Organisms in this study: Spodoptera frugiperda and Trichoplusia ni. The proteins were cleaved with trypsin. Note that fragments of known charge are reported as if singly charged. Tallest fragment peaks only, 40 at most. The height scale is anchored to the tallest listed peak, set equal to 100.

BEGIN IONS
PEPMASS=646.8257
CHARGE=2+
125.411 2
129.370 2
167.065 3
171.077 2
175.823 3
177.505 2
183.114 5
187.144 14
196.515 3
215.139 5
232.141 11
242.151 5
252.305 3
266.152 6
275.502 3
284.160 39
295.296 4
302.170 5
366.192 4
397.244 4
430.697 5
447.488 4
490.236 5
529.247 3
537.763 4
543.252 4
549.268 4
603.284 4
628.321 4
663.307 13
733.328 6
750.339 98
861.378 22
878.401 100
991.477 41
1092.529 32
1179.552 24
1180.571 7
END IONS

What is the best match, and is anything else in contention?
ISTLQSNSTEGR
Reliability: confident, 99%
Also possible: none close

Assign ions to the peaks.
232.141  y_2 +GR
549.268  y_5 +STE
663.307  y_6 +N
750.339  y_7 +S
878.401  y_8 +Q
991.477  y_9 +L
1092.529  y_10 +T
1179.552  y_11 +S
302.170  b_3 +IST
861.378  y_8-NH3
430.697  y_8-H2O^2+
537.763  y_10-H2O^2+
183.114  b_2-H2O
284.160  b_3-H2O
397.244  b_4-H2O
187.144  internal TL-CO
215.139  internal TL
242.151  internal LQ

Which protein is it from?
Isocitrate dehydrogenase [NAD] subunit, mitochondrial (LOC113495386, A0A7E5VNJ7, Trichoplusia ni), residues 42 to 53.

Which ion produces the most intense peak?
The peak at m/z 878.401 is assigned to y_8, which represents the last 8 residues (QSNSTEGR), charge 1+.

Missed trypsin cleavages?
It has none.